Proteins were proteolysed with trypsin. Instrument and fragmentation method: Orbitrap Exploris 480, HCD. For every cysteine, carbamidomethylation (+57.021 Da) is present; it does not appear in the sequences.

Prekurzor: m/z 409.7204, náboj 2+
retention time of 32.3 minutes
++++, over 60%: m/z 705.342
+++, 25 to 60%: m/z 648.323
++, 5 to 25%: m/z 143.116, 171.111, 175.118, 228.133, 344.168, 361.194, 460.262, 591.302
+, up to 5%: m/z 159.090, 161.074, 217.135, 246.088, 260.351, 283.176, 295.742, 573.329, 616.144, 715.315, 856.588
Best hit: LGGMVWR (0.99)
Precursor mass error: -0.8 ppm; Share of listed intensity explained: 91%; Bonds covered: 6 of 6; Precursor neutral mass: 817.426 Da; Order not shown by the fragments: none
Peak annotations:
143.116,a2+
159.090,immonium W
171.111,b2+
175.118,y1+
228.133,b3+
246.088,internal GGM
344.168,y2-NH3+
361.194,y2+
460.262,y3+
591.302,y4+
648.323,y5+
705.342,y6+